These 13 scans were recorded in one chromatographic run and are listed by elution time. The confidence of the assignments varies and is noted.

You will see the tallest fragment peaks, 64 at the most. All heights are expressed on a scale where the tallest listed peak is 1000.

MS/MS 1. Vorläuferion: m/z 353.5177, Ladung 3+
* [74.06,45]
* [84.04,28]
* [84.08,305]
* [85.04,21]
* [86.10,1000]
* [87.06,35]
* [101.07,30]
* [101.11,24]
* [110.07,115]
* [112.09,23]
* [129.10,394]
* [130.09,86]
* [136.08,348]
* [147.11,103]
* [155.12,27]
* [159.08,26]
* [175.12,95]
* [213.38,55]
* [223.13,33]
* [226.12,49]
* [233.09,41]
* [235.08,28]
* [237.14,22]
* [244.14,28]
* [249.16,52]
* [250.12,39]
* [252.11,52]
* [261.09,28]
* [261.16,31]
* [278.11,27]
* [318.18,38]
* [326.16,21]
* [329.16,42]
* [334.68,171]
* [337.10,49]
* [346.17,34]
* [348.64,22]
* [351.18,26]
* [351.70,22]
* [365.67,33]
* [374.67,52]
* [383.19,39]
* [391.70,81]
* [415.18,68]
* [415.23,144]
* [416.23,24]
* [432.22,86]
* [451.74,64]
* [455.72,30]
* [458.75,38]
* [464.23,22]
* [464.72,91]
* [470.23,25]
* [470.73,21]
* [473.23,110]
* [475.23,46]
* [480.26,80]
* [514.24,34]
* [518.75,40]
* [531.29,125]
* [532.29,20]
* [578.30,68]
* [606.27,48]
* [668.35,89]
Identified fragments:
- 74.06: y1^2+
- 84.08: imm(K-17)
- 86.10: imm(L/I)
- 87.06: imm(N)
- 101.11: imm(K)
- 110.07: imm(H)
- 129.10: y1-18
- 130.09: y1-17
- 136.08: imm(Y)
- 147.11: y1
- 237.14: internal HV
- 249.16: a2
- 250.12: internal YN-28
- 252.11: internal NH
- 261.16: y2
- 278.11: internal YN
- 318.18: y3
- 326.16: y6-17^2+
- 334.68: y6^2+
- 351.18: internal NHV
- 383.19: y7-17^2+
- 391.70: y7^2+
- 415.18: internal YNH
- 432.22: y4
- 464.72: y8-17^2+
- 473.23: y8^2+
- 514.24: internal YNHV
- 531.29: y5
- 668.35: y6
Best candidate: IYNHVNGNK
Posterior probability: 99%
Alternative assignments: none in contention
Elemental formula: C46H71N15O14
Precursor error: +0.7 ppm
Bonds covered: 8 of 8
Neutral mass: 1057.531 Da
Order not fixed by the main ion series: none

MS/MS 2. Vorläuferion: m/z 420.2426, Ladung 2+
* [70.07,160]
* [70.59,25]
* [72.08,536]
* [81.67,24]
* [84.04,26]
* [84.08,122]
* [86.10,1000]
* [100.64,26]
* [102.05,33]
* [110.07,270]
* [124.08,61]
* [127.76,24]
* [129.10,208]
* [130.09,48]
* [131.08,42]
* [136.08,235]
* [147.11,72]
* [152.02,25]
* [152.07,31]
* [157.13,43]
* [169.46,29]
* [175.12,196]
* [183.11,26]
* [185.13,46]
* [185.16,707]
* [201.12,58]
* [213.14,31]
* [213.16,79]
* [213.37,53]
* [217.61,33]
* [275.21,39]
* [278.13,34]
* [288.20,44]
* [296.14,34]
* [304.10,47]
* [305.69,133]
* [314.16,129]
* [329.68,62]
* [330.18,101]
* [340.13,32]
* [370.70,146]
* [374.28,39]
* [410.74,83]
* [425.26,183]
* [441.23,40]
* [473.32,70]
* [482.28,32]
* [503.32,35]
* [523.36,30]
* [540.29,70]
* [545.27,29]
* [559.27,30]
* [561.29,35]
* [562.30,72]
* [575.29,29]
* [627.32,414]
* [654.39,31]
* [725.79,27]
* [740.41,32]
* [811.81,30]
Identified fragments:
- 72.08: imm(V)
- 86.10: imm(L/I)
- 110.07: imm(H)
- 175.12: y1
- 183.11: internal IS-18
- 185.16: a2
- 201.12: internal IS
- 213.16: b2
- 288.20: y2
- 314.16: y5^2+
- 340.13: internal SDH
- 370.70: y6^2+
- 425.26: y3
- 540.29: y4
- 627.32: y5
- 740.41: y6
Best candidate: VISDHIR
Posterior probability: 99%
Alternative assignments: none in contention
Elemental formula: C36H62N12O11
Precursor error: +5.4 ppm
Bonds covered: 6 of 6
Neutral mass: 838.471 Da
Order not fixed by the main ion series: none

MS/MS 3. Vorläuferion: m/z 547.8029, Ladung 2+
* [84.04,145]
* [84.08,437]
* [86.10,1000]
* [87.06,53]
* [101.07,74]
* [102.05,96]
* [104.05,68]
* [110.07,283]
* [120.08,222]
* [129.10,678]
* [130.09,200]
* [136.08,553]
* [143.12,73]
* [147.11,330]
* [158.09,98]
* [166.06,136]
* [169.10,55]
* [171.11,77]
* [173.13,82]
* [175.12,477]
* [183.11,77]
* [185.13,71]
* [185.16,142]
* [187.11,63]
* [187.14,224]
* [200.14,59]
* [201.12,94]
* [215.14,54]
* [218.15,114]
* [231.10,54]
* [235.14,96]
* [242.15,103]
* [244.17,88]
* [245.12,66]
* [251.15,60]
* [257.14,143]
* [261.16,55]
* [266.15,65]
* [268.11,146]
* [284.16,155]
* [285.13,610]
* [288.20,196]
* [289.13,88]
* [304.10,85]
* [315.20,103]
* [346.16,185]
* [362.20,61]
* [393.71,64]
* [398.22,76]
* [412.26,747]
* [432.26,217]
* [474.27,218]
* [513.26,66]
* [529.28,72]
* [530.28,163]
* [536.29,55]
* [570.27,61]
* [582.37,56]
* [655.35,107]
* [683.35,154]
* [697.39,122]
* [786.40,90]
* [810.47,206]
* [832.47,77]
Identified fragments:
- 84.08: imm(K-17)
- 86.10: imm(L/I)
- 110.07: imm(H)
- 120.08: imm(F)
- 129.10: y1-18
- 130.09: y1-17
- 143.12: internal GI-28
- 147.11: y1
- 169.10: internal PA
- 171.11: internal GI
- 200.14: y2-18
- 201.12: y2-17
- 218.15: y2
- 251.15: internal HL
- 257.14: a2
- 266.15: internal PPA
- 285.13: b2
- 315.20: y3
- 398.22: b3
- 412.26: y4
- 474.27: y9^2+
- 570.27: b5
- 582.37: y6
- 655.35: a6
- 683.35: b6
- 697.39: y7
- 810.47: y8
Best candidate: FHLDGIPPAK
Posterior probability: 99%
Alternative assignments: none in contention
Elemental formula: C52H79N13O13
Precursor error: -0.7 ppm
Bonds covered: 9 of 9
Neutral mass: 1093.591 Da
Order not fixed by the main ion series: none

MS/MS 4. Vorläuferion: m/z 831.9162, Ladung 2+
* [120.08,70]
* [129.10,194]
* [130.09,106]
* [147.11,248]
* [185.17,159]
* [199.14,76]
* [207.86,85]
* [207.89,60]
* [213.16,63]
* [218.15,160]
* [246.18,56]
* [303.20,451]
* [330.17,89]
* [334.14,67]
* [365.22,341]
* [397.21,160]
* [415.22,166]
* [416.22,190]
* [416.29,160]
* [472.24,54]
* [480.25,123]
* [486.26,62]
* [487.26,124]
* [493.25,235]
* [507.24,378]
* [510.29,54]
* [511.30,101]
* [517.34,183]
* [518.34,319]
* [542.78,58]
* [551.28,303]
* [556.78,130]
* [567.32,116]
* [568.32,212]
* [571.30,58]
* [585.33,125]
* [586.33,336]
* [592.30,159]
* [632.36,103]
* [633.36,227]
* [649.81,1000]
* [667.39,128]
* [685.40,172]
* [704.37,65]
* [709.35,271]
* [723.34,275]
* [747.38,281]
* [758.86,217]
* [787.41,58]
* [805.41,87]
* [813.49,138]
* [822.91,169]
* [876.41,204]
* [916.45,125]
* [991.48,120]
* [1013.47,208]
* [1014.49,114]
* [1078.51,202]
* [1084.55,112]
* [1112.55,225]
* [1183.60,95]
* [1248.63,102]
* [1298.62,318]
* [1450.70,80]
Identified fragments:
- 120.08: imm(F)
- 129.10: y1-18
- 130.09: y1-17
- 147.11: y1
- 218.15: y2
- 334.14: internal ADF
- 365.22: y3
- 480.25: y4
- 507.24: b8^2+
- 551.28: y5
- 556.78: b9^2+
- 592.30: b10^2+
- 649.81: b11^2+
- 723.34: b12^2+
- 747.38: b6
- 758.86: b13^2+
- 787.41: y7
- 822.91: precursor-18^2+
- 876.41: b7
- 916.45: y8
- 1084.55: a9
- 1112.55: b9
- 1183.60: b10
- 1298.62: b11
Best candidate: ITNRFDEHVADFAK
Posterior probability: 99%
Alternative assignments: none in contention
Elemental formula: C74H111N21O23
Precursor error: +1.0 ppm
Bonds covered: 8 of 13
Neutral mass: 1661.818 Da
Order not fixed by the main ion series: I1-D6

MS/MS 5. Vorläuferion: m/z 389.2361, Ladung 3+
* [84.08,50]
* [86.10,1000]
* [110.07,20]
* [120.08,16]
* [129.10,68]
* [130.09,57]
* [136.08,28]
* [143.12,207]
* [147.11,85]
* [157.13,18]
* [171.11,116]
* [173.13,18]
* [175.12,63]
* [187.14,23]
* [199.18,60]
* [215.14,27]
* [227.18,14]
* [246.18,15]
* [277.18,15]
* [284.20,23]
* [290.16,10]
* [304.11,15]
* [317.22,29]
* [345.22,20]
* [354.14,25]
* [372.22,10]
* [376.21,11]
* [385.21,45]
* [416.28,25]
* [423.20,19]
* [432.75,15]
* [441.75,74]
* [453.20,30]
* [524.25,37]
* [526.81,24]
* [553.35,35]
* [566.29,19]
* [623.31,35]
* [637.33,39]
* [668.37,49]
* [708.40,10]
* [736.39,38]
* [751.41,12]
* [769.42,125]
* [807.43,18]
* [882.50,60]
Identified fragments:
- 84.08: imm(K-17)
- 86.10: imm(L/I)
- 110.07: imm(H)
- 129.10: y1-18
- 130.09: y1-17
- 143.12: a2
- 147.11: y1
- 171.11: b2
- 187.14: internal LT-28
- 199.18: internal LL-28
- 215.14: internal LT
- 227.18: internal LL
- 246.18: y2
- 277.18: y5^2+
- 284.20: b3
- 317.22: y3
- 354.14: internal TDH
- 376.21: y7-18^2+
- 385.21: y7^2+
- 416.28: y4
- 423.20: internal DHVA
- 432.75: y8-18^2+
- 441.75: y8^2+
- 526.81: y10^2+
- 553.35: y5
- 668.37: y6
- 751.41: y7-18
- 769.42: y7
- 882.50: y8
Best candidate: IGLLTDHVAVK
Posterior probability: 99%
Alternative assignments: none in contention
Elemental formula: C53H92N14O15
Precursor error: -0.2 ppm
Bonds covered: 10 of 10
Neutral mass: 1164.686 Da
Order not fixed by the main ion series: none

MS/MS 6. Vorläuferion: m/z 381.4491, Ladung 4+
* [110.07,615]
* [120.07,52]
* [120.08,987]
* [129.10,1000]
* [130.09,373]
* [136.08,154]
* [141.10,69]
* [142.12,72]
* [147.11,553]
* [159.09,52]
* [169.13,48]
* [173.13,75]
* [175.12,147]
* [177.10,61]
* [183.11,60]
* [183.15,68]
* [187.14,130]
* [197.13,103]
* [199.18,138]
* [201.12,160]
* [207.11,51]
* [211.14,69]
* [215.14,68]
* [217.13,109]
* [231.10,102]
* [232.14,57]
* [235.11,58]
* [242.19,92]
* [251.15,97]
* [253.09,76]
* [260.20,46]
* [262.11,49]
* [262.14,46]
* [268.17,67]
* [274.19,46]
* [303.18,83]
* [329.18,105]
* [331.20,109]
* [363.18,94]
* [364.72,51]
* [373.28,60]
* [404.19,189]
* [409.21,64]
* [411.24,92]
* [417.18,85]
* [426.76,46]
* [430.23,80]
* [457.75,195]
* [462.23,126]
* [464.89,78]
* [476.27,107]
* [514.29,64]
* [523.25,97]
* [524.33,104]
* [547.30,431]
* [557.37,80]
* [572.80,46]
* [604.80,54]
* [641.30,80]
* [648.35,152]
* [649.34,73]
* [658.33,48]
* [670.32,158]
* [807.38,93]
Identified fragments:
- 110.07: imm(H)
- 120.08: imm(F)
- 129.10: y1-18
- 130.09: y1-17
- 147.11: y1
- 242.19: b2
- 262.14: y2
- 404.19: y6^2+
- 409.21: y3
- 523.25: y4
- 641.30: y10^2+
- 670.32: y5
- 807.38: y6
Best candidate: LKTEMIHFNFDK
Posterior probability: 99%
Alternative assignments: none in contention
Elemental formula: C70H107N17O19S
Precursor error: +1.5 ppm
Bonds covered: 7 of 11
Neutral mass: 1521.767 Da
Order not fixed by the main ion series: L1-K2, T3-I6

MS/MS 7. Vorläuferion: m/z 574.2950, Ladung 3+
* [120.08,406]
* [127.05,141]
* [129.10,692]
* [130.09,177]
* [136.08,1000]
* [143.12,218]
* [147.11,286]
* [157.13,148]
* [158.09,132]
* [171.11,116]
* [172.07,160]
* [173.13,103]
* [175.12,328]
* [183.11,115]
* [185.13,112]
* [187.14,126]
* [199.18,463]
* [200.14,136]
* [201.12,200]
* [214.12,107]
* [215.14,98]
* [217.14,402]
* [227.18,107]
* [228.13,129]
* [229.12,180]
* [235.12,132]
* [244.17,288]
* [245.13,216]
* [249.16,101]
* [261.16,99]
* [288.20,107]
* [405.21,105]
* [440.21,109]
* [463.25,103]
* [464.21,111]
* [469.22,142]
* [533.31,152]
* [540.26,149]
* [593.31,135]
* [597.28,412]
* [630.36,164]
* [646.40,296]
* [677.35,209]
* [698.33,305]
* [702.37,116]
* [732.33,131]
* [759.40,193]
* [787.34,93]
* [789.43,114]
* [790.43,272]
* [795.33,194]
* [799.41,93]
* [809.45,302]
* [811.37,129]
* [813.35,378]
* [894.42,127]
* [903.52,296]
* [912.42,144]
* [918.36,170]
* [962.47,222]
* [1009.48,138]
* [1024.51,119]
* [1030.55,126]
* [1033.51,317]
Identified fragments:
- 136.08: imm(Y)
- 158.09: y1-17
- 175.12: y1
- 235.12: y3^2+
- 405.21: internal LQY
- 469.22: y3
- 533.31: b4
- 540.26: y4
- 597.28: y5
- 646.40: b5
- 698.33: y6
- 795.33: y7-18
- 809.45: b6
- 813.35: y7
- 894.42: y8-18
- 912.42: y8
Best candidate: KLQYIYVDTGAMYR
Posterior probability: 99%
Alternative assignments: none in contention
Elemental formula: C79H121N19O22S
Precursor error: -1.3 ppm
Bonds covered: 9 of 13
Neutral mass: 1719.863 Da
Order not fixed by the main ion series: K1-Y4, M12-Y13

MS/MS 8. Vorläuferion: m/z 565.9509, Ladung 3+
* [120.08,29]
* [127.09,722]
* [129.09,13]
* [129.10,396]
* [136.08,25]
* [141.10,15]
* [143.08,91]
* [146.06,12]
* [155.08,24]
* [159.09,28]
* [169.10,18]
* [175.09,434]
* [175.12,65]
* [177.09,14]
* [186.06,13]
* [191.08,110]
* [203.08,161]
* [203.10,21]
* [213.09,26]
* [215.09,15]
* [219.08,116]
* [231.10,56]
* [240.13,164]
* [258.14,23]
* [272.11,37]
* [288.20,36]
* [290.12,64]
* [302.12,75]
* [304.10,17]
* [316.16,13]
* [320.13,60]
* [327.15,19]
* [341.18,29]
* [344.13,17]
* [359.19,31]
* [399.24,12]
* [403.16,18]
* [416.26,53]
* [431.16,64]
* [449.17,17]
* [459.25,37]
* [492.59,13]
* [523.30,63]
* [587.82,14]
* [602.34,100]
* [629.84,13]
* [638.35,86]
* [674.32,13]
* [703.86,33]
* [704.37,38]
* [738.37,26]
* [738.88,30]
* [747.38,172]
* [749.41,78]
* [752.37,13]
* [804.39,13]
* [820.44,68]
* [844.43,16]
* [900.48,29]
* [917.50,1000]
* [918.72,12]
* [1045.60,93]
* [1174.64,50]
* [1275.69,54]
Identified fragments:
- 120.08: imm(F)
- 141.10: internal PA-28
- 159.09: imm(W)
- 169.10: internal PA
- 175.09: a2
- 175.12: y1
- 191.08: internal MS-28
- 203.08: b2
- 203.10: internal TE-28
- 213.09: internal TE-18
- 219.08: internal MS
- 231.10: internal TE
- 240.13: internal EK-18
- 258.14: internal EK
- 272.11: b3-18
- 288.20: y2
- 290.12: b3
- 302.12: internal SMT-18
- 316.16: internal PAF
- 320.13: internal SMT
- 341.18: internal TEK-18
- 359.19: internal TEK
- 399.24: y3-17
- 416.26: y3
- 449.17: internal SMTE
- 459.25: y7^2+
- 523.30: y8^2+
- 587.82: y9^2+
- 602.34: y4
- 629.84: y10-17^2+
- 638.35: y10^2+
- 703.86: y11^2+
- 704.37: y11^2+ M+1
- 738.37: y12-18^2+
- 747.38: y12^2+
- 749.41: y5
- 804.39: y13-17^2+
- 820.44: y6
- 900.48: y7-17
- 917.50: y7
- 1045.60: y8
- 1174.64: y9
- 1275.69: y10
Best candidate: AMSMTEKPAFWQLR
Posterior probability: 99%
Alternative assignments: none in contention
Elemental formula: C76H118N20O20S2
Precursor error: +2.1 ppm
Bonds covered: 12 of 13
Neutral mass: 1694.831 Da
Order not fixed by the main ion series: A1-M2

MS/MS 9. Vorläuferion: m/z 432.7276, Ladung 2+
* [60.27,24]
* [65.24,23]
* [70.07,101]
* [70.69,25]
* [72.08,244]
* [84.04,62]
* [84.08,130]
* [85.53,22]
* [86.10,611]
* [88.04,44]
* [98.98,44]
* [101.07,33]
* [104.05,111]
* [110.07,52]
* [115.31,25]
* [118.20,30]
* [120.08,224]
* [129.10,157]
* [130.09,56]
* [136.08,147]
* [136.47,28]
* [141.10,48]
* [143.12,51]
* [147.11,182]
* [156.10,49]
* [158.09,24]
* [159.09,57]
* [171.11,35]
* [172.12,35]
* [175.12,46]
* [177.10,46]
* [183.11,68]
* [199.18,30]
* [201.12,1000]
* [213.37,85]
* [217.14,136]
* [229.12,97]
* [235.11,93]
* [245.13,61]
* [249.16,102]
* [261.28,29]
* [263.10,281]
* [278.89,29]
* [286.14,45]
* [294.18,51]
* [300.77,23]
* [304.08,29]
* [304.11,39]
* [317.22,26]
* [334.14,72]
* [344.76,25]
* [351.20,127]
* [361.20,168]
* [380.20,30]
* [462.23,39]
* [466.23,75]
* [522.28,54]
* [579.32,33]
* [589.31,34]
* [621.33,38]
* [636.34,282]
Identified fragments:
- 84.08: imm(K-17)
- 86.10: imm(L/I)
- 88.04: a1
- 120.08: imm(F)
- 129.10: y1-18
- 130.09: y1-17
- 143.12: internal LG-28
- 147.11: y1
- 171.11: internal LG
- 201.12: a2
- 229.12: b2
- 286.14: b3
- 294.18: y2
- 351.20: y3
- 466.23: y4
- 636.34: y6
Best candidate: DLGLDGFK
Posterior probability: 99%
Alternative assignments: none in contention
Elemental formula: C39H61N9O13
Precursor error: +2.0 ppm
Bonds covered: 6 of 7
Neutral mass: 863.441 Da
Order not fixed by the main ion series: D1-L2

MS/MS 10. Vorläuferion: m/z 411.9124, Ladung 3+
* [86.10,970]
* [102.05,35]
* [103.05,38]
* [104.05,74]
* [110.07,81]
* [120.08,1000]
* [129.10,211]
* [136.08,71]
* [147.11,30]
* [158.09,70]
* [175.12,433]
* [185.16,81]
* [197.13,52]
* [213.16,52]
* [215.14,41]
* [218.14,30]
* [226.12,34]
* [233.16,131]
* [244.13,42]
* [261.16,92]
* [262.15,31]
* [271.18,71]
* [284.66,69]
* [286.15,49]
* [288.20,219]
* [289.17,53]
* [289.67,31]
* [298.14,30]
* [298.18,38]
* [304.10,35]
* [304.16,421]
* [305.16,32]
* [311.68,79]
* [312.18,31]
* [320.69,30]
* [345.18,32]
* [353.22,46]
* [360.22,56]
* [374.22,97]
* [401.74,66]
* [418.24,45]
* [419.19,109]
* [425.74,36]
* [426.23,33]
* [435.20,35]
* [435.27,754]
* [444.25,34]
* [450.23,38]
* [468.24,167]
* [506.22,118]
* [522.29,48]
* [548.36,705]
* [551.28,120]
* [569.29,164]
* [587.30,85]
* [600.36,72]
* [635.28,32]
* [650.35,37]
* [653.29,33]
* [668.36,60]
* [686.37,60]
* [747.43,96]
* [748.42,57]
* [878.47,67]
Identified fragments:
- 86.10: imm(L/I)
- 102.05: a1
- 120.08: imm(F)
- 158.09: y1-17
- 175.12: y1
- 215.14: a2
- 218.14: y3^2+
- 233.16: internal LF-28
- 244.13: internal KD
- 261.16: internal LF
- 271.18: y2-17
- 288.20: y2
- 345.18: internal KDT
- 353.22: b3-18
- 418.24: y3-17
- 435.27: y3
- 444.25: internal KDTV
- 468.24: b4-18
- 548.36: y4
- 569.29: b5-18
- 587.30: b5
- 668.36: b6-18
- 686.37: b6
Best candidate: ELKDTVLFLR
Posterior probability: 99%
Alternative assignments: none in contention
Elemental formula: C57H96N14O16
Precursor error: +2.0 ppm
Bonds covered: 5 of 9
Neutral mass: 1232.715 Da
Order not fixed by the main ion series: E1-T5
Likely also present: VLIHHFMLFSDER, charge 4, m/z 411.71; its peaks: b2 213.16, y2 304.16, y3 419.19, y4 506.22, b5 600.36, y5 653.29, b6 747.43, b7 878.47

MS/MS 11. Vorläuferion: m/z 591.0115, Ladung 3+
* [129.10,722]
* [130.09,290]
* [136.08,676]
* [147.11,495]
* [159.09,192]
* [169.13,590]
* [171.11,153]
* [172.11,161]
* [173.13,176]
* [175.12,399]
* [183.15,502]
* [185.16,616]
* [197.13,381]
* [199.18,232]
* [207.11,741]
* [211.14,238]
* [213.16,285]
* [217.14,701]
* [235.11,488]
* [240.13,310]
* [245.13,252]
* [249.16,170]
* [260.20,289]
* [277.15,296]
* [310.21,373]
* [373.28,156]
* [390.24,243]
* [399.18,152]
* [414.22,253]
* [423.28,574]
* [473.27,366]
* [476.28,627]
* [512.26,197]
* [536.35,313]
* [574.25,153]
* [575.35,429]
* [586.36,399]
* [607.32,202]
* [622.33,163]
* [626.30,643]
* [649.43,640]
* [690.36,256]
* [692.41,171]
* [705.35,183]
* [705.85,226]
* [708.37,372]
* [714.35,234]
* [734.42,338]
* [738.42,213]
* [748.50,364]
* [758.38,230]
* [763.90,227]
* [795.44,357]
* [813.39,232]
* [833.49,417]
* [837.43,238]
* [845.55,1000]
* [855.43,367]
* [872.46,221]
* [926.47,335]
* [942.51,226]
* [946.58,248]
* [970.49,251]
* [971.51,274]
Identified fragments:
- 129.10: y1-18
- 130.09: y1-17
- 136.08: imm(Y)
- 147.11: y1
- 185.16: a2
- 213.16: b2
- 260.20: y2
- 310.21: internal PVL
- 373.28: y3
- 390.24: internal LYL
- 423.28: y7^2+
- 473.27: internal PVLY
- 536.35: y4
- 586.36: internal PVLYL
- 607.32: b5
- 649.43: y5
- 690.36: b6-18
- 708.37: b6
- 748.50: y6
- 837.43: b7-18
- 845.55: y7
- 855.43: b7
- 926.47: b8
Best candidate: IVQHETFAPVLYLIK
Posterior probability: 50%
Alternative assignments: IVQHETFAPVLYLLK (prob. 50%)
The sequence fits with Ile and with Leu.
Neutral mass: 1770.013 Da

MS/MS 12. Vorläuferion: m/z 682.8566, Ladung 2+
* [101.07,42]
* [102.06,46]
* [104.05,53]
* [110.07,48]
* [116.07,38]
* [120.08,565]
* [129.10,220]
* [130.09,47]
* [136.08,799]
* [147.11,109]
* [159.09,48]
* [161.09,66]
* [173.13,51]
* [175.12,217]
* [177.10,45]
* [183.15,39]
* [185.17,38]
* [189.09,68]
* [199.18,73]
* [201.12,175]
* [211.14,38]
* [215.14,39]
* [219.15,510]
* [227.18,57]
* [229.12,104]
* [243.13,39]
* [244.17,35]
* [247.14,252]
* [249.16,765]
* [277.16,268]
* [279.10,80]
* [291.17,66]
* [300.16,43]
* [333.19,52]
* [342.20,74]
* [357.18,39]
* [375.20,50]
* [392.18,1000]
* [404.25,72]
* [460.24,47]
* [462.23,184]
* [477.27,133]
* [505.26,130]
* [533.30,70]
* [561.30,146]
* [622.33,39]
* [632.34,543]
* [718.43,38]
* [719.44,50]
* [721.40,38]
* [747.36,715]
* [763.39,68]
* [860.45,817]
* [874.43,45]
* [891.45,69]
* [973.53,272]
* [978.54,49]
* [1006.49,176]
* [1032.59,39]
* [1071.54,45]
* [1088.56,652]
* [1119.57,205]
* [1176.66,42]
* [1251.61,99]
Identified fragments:
- 102.06: imm(E)
- 136.08: imm(Y)
- 175.12: y1
- 199.18: internal II-28
- 201.12: internal DI-28
- 227.18: internal II
- 229.12: internal DI
- 249.16: a2
- 277.16: b2
- 279.10: internal YD
- 300.16: internal IDA
- 342.20: internal DII
- 375.20: y3
- 392.18: b3
- 462.23: y4
- 477.27: a4
- 505.26: b4
- 561.30: y5
- 632.34: y6
- 747.36: y7
- 860.45: y8
- 973.53: y9
- 1071.54: y10-17
- 1088.56: y10
Best candidate: IYDIIDAVSAER
Posterior probability: 99%
Alternative assignments: none in contention
Elemental formula: C60H97N15O21
Precursor error: +0.2 ppm
Bonds covered: 9 of 11
Neutral mass: 1363.699 Da
Order not fixed by the main ion series: I1-Y2, A10-E11

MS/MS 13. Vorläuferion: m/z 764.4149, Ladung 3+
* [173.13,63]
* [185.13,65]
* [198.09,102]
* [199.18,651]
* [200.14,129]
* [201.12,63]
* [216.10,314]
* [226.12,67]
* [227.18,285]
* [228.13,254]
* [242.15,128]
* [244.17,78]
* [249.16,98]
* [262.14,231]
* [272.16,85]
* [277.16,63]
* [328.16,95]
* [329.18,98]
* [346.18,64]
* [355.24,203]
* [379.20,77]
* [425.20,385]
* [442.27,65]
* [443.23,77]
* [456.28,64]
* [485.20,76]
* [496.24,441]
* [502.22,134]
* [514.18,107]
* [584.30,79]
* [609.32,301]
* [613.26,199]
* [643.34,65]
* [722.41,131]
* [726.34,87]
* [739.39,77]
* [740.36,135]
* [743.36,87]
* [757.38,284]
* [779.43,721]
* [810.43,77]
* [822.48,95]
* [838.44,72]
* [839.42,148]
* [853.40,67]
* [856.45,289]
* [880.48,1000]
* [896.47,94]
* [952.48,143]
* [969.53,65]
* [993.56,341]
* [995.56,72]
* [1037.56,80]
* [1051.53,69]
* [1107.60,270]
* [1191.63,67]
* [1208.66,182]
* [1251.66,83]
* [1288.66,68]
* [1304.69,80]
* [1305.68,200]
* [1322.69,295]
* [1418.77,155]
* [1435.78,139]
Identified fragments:
- 185.13: internal LA
- 198.09: internal QS-18
- 199.18: a2
- 200.14: internal LN-28
- 216.10: internal QS
- 227.18: b2
- 228.13: internal LN
- 242.15: internal LQ
- 262.14: y2
- 272.16: internal LTG
- 328.16: internal NNV
- 329.18: internal LQS
- 355.24: b3
- 425.20: y3
- 442.27: b4
- 443.23: internal LNTN
- 496.24: y4
- 609.32: y5
- 643.34: b6
- 722.41: y6
- 740.36: b7-17
- 757.38: b7
- 779.43: y7
- 838.44: b8-18
- 839.42: b8-17
- 856.45: b8
- 880.48: y8
- 969.53: b9
- 993.56: y9
- 1107.60: y10
- 1191.63: y11-17
- 1208.66: y11
- 1304.69: y12-18
- 1305.68: y12-17
- 1322.69: y12
- 1418.77: y13-17
- 1435.78: y13
Best candidate: LLQSSNNVLNTNLTGLLAYDK
Posterior probability: 99%
Alternative assignments: none in contention
Elemental formula: C100H167N27O34
Precursor error: +2.6 ppm
Bonds covered: 17 of 20
Neutral mass: 2290.223 Da
Order not fixed by the main ion series: S5-N6, D20-K21

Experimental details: Sample species: Maribacter sp. MAR_2009_72. The sample: strain: MAR_2009_72 (DSM 29384); material: cells; medium: HaHa_100V with 0.3 g/L casamino acids; treatment: galactose; dose: 2 g/L; time: harvest at OD600 0.25. Digestion protease: trypsin. The instrument in this experiment was Q Exactive HF; ions were fragmented by HCD.